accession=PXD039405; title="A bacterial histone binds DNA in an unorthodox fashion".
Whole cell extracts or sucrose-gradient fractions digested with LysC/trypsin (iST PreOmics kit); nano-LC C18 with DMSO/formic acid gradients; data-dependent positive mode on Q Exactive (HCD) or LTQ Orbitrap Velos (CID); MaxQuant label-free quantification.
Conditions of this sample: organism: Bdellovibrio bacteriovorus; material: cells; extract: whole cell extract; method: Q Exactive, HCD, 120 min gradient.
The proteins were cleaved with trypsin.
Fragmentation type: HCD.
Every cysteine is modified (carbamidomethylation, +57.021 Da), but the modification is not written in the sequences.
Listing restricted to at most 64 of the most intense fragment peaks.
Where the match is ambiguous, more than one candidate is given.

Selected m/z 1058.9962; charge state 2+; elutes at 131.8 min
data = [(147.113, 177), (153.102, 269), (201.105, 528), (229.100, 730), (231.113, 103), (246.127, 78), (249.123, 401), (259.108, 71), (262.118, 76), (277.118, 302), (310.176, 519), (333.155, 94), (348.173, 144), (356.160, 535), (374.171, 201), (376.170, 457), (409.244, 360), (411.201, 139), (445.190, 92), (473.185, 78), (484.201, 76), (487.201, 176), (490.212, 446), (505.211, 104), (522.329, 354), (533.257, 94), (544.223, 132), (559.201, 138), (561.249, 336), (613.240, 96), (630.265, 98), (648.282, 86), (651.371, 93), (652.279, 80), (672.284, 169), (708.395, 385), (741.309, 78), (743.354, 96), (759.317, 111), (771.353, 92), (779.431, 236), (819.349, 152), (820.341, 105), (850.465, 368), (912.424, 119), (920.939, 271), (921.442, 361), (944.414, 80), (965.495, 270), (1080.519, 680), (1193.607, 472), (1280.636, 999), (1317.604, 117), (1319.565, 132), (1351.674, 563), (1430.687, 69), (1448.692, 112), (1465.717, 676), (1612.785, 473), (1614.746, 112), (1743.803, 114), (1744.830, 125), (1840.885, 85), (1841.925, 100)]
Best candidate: EFPMFNASIDDAAGELVYK (0.50) / EFPMFNASIDDAAGEIVYK (0.50)
The I/L forms fit the peaks equally well.
Measured neutral mass: 2115.978 Da
Fragment assignments for the first candidate: y1 at 147.113, y2 at 310.176, y3 at 409.244, y4 at 522.329, y5 at 651.371, y6 at 708.395, y7 at 779.431, y8 at 850.465, y9 at 965.495, y10 at 1080.519, y11 at 1193.607, y12 at 1280.636, y13 at 1351.674, y14 at 1465.717, y15 at 1612.785, y17 at 1840.885, y17(2+) at 920.939, b2 at 277.118, b3 at 374.171, b4 at 505.211, b5 at 652.279, y14-NH3 at 1448.692, y17-NH3(2+) at 912.424, b2-H2O at 259.108, b3-H2O at 356.160, b4-H2O at 487.201, b7-H2O at 819.349, a2 at 249.123, PM-CO internal at 201.105, PM internal at 229.100, FN internal at 262.118, FNA internal at 333.155, FPM internal at 376.170, PMFN internal at 490.212, PMFNA internal at 561.249, PMFNAS internal at 648.282, y17(2+) M+1 at 921.442